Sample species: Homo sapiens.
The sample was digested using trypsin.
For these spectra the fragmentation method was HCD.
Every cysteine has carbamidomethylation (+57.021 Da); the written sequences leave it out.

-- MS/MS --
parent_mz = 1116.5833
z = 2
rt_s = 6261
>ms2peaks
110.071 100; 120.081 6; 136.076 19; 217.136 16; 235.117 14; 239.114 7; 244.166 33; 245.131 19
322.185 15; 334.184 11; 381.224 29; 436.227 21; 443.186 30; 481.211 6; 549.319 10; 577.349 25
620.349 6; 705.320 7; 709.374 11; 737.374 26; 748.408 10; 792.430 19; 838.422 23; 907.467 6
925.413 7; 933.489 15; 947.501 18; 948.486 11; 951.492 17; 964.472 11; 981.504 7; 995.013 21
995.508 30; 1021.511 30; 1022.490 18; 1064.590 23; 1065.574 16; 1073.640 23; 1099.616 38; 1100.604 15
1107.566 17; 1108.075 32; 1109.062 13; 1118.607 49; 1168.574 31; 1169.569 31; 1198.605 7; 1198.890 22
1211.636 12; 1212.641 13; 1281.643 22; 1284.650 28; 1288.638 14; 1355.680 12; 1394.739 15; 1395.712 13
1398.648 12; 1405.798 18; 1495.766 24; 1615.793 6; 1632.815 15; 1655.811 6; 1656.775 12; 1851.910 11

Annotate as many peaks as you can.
{"110.071": "immonium H", "120.081": "immonium F", "217.136": "a2", "235.117": "int(HP)", "239.114": "int(HT)", "244.166": "y2", "245.131": "b2", "334.184": "int(PVH)", "381.224": "y3", "481.211": "int(NQHT)", "577.349": "y5", "737.374": "b6", "748.408": "y14++", "792.430": "y7", "838.422": "b7", "907.467": "y8", "933.489": "b8-H2O", "951.492": "b8", "964.472": "y9", "995.013": "b18++", "995.508": "b18++ iso1", "1021.511": "y10", "1064.590": "b9", "1107.566": "p-H2O++", "1108.075": "p-NH3++", "1168.574": "y11", "1169.569": "y11 iso1", "1211.636": "b10", "1212.641": "b10 iso1", "1281.643": "y12", "1394.739": "y13", "1495.766": "y14", "1615.793": "y15-NH3", "1655.811": "b15", "1851.910": "b17"}

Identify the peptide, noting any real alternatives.
MLINQHTLLFGGDTNPVHPK (secure)

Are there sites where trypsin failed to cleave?
No.

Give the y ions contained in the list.
y2, y3, y5, y7, y8, y9, y10, y11, y12, y13 and y14.